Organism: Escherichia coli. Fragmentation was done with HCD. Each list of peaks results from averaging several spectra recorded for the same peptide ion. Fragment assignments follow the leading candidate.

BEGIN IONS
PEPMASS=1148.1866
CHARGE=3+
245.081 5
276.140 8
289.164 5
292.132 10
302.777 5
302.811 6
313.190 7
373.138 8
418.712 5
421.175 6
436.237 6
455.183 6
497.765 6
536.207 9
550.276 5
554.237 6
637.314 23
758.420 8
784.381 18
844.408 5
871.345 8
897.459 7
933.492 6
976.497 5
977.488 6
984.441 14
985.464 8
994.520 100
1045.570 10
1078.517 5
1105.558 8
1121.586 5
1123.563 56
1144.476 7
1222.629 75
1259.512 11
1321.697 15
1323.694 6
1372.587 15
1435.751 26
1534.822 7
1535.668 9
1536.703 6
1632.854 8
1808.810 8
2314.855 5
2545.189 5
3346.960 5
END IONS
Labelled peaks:
m/z 245.081: internal ED
m/z 276.140: b2
m/z 289.164: y3
m/z 292.132: internal YQ
m/z 373.138: internal QED
m/z 421.175: internal YQE
m/z 436.237: y4
m/z 497.765: y9^2+
m/z 536.207: internal YQED
m/z 550.276: y5
m/z 554.237: b4
m/z 637.314: y6
m/z 784.381: y7
m/z 871.345: b7
m/z 897.459: y8
m/z 976.497: y9-H2O
m/z 977.488: y9-NH3
m/z 984.441: b8
m/z 994.520: y9
m/z 1105.558: y10-H2O
m/z 1123.563: y10
m/z 1144.476: b9
m/z 1222.629: y11
m/z 1259.512: b10
m/z 1321.697: y12
m/z 1372.587: b11
m/z 1535.668: b12
m/z 1632.854: y15-H2O
Peptide call: M[+15.9949]KYDTSELC[+57.0215]DIYQEDVN[+0.9840]VVEPLFSNFGGR
How sure: 80%
Close rivals: M[+15.9949]KYDTSELC[+57.0215]DIYQ[+0.9840]EDVNVVEPLFSNFGGR (confidence 15%)
Too few site-determining ions to place the modification firmly.